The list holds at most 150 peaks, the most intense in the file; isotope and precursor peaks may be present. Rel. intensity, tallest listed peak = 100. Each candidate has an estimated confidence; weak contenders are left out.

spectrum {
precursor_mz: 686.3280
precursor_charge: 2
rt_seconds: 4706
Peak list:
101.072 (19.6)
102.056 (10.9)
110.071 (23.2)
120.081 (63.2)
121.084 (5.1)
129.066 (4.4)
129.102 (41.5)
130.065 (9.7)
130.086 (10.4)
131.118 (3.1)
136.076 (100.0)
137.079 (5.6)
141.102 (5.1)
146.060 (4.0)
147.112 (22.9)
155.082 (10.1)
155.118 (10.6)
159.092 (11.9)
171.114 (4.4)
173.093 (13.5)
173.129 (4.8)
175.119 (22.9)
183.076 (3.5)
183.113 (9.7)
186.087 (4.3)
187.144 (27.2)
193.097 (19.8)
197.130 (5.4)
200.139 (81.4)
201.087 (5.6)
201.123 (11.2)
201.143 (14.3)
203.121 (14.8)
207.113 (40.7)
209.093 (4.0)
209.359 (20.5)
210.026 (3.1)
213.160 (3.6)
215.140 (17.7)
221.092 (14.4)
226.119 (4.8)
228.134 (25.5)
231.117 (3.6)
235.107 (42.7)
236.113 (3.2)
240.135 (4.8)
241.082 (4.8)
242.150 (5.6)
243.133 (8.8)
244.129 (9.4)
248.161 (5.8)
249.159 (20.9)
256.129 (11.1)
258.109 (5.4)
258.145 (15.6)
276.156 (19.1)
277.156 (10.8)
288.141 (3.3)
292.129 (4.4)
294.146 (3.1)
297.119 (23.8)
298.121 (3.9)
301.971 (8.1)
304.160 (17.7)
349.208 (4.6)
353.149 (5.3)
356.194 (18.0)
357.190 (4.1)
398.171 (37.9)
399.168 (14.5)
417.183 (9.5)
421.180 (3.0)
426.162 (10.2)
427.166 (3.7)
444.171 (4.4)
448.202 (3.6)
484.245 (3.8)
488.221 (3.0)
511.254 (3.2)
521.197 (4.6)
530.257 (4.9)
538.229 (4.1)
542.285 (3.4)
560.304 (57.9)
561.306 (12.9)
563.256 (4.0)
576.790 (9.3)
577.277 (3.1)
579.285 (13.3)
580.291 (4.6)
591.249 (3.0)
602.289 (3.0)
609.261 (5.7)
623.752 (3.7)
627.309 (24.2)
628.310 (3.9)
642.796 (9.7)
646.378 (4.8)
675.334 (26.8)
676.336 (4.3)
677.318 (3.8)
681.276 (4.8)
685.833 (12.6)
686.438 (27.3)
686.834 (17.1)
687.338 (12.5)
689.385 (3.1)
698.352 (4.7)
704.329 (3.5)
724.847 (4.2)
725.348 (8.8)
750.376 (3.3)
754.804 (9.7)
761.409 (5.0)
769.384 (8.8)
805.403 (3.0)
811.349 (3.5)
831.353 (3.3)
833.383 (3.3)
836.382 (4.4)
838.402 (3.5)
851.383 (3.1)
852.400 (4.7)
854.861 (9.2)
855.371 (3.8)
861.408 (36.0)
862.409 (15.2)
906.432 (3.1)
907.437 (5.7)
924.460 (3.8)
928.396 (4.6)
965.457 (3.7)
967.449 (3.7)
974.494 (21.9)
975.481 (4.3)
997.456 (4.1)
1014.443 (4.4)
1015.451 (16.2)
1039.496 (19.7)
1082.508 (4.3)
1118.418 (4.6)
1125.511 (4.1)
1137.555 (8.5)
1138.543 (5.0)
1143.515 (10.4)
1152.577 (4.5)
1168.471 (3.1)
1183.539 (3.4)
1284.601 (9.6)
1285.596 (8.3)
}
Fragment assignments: 147.112: y1 +K; 560.304: y5; 675.334: y6 +D; 861.408: y7 +W; 974.494: y8 +L; 1137.555: y9 +Y; 235.107: b2 +AY; 398.171: b3 +Y; 511.254: b4 +L; 129.102: y1-H2O; 130.086: y1-NH3; 258.145: y2-NH3; 207.113: a2; 399.168: internal-WDP; 101.072: imm Q; 136.076: imm Y; 159.092: imm W; 137.079: imm Y M+1; 561.306: y5 M+1; 676.336: y6 M+1; 862.409: y7 M+1
First choice: AYYLWDPSTQK
Confidence in the match: probable
Close rivals: n/a
Mods: none | Formula: C65H90N14O19 | Precursor error: -6.7 ppm | Residues whose order the peaks leave open: A1-Y2, P7-Q10

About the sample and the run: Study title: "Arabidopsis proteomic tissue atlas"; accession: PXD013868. The biological material was derived from Arabidopsis thaliana. The sample: strain: Columbia-0; genotype: wild type. Proteins were cut into peptides with trypsin. Mass spectrometer: Q Exactive HF. Fragmentation method: HCD.